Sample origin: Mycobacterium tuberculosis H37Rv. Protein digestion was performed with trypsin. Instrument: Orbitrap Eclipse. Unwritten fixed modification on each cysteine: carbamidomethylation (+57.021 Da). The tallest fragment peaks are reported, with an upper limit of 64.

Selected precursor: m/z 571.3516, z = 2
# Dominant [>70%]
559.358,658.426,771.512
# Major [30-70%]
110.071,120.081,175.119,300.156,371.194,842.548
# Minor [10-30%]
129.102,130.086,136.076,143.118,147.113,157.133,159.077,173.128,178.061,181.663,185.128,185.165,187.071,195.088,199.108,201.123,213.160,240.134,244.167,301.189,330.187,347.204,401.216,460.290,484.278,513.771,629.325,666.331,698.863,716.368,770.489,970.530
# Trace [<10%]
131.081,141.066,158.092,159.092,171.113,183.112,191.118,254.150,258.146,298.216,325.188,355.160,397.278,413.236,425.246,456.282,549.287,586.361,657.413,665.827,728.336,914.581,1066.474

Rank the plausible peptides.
{"ADLALVVLTAR": "99%"}

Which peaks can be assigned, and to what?
internal LA-CO = 157.133 | y1-NH3 = 158.092 | a2 = 159.077 | y1 = 175.119 | internal LA = 185.128 | internal LV-CO = 185.165 | b2 = 187.071 | internal LV = 213.160 | internal LAL = 298.216 | b3 = 300.156 | y3 = 347.204 | b4 = 371.194 | a5 = 456.282 | y4 = 460.290 | b5 = 484.278 | y5 = 559.358 | y6 = 658.426 | y7 = 771.512 | y8 = 842.548

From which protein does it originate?
Conserved protein (Rv2257c, O53531), residues 240 to 250.